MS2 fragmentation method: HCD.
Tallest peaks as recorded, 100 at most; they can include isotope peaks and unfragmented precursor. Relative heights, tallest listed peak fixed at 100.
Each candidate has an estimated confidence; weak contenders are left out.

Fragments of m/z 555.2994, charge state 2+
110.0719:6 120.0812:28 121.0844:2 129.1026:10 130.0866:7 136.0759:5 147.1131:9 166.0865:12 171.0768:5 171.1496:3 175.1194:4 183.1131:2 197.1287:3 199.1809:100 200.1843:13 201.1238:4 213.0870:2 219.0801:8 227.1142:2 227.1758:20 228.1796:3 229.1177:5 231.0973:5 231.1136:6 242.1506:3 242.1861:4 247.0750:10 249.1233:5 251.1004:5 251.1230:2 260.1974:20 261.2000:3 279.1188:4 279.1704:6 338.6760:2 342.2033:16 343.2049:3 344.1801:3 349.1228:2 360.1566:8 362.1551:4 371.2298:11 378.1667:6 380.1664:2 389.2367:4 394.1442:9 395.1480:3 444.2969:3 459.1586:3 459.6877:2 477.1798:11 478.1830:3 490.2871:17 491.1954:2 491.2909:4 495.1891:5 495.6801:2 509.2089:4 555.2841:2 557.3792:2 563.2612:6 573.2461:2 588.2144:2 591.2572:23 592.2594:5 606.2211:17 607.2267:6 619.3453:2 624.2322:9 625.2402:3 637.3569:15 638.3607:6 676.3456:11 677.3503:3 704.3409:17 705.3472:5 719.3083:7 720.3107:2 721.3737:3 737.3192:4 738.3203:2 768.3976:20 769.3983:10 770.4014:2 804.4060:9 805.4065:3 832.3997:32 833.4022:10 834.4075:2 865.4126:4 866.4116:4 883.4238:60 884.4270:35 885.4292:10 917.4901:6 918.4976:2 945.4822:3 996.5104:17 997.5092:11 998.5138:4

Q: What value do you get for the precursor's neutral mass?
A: With 1.00728 as the proton mass, (m/z − 1.00728) × 2 = 1108.584 Da.

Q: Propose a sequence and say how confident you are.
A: ILDMFTEIK, probability 0.99

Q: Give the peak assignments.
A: immonium F 120.0812 | immonium F M+1 121.0844 | y1-H2O 129.1026 | y1-NH3 130.0866 | y1 147.1131 | a2 199.1809 | a2 M+1 200.1843 | internal LD-CO 201.1238 | internal TE-H2O 213.0870 | internal DM-CO 219.0801 | b2 227.1758 | b2 M+1 228.1796 | internal LD 229.1177 | internal TE 231.0973 | internal FT-H2O 231.1136 | y2-H2O 242.1861 | internal DM 247.0750 | internal FT 249.1233 | internal MF-CO 251.1230 | y2 260.1974 | y2 M+1 261.2000 | internal MF 279.1188 | b3 342.2033 | b3 M+1 343.2049 | internal TEI 344.1801 | internal LDM 360.1566 | internal MFT-H2O 362.1551 | y3-H2O 371.2298 | internal FTE 378.1667 | internal MFT 380.1664 | y3 389.2367 | internal DMF 394.1442 | internal DMF M+1 395.1480 | y4 490.2871 | y4 M+1 491.2909 | internal DMFT 495.1891 | internal MFTE 509.2089 | y5-H2O 619.3453 | y5 637.3569 | y5 M+1 638.3607 | y6 768.3976 | y6 M+1 769.3983 | y6 M+2 770.4014 | b7-H2O 832.3997 | b7-H2O M+1 833.4022 | b7-H2O M+2 834.4075 | y7-H2O 865.4126 | y7-H2O M+1 866.4116 | y7 883.4238 | y7 M+1 884.4270 | y7 M+2 885.4292 | b8-H2O 945.4822 | y8 996.5104 | y8 M+1 997.5092 | y8 M+2 998.5138

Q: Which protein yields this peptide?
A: Adenylosuccinate synthetase isozyme 2 (ADSS2, P30520), residues 365 to 373.

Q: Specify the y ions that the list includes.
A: y1, y2, y3, y4, y5, y6, y7 and y8.

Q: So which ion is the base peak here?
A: m/z 199.1809: a2, the first 2 residues (IL), charge 1+, minus CO.